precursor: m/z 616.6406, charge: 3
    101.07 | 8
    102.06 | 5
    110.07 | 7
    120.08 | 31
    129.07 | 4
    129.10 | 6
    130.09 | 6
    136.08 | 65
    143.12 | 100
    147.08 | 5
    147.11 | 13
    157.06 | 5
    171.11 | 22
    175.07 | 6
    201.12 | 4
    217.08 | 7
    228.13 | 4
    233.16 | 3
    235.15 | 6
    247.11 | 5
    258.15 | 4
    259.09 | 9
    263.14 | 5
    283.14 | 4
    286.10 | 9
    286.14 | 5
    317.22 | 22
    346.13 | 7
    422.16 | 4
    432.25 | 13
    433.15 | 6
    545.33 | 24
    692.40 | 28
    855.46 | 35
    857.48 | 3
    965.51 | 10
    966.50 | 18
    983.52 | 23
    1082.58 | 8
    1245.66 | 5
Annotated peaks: y1 +K at 147.11, y3 +GL at 317.22, y4 +D at 432.25, y5 +L at 545.33, y6 +F at 692.40, y7 +Y at 855.46, y8 +Q at 983.52, y9 +V at 1082.58, y10 +Y at 1245.66, b2 +GI at 171.11, b3 +S at 258.15, y1-18 at 129.10, y1-17 at 130.09, y8-18 at 965.51, y8-17 at 966.50, a2 at 143.12, internal SS-28 at 147.08, internal SS-18 at 157.06, internal SS at 175.07, internal IS at 201.12, internal SE at 217.08, internal VQ at 228.13, internal EE at 259.09, internal LDG at 286.14, internal SEE at 346.13, internal SSEE at 433.15, imm Q at 101.07, imm E at 102.06, imm F at 120.08, imm Y at 136.08
Putative peptide: GISSEEYVQYFLDGLK - 0.99
Theoretical neutral mass: 1846.8989 Da
Precursor error: +0.6 ppm
Backbone bonds with an ion: 11 of 15
Taxon: Bacillus subtilis
Neutral mass: 1846.900 Da

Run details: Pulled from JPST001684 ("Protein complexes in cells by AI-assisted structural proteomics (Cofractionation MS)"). Species sampled: Bacillus subtilis subsp. subtilis str. 168. The sample: strain: 168. Digest: trypsin. Tandem mass spectra were obtained on Q Exactive.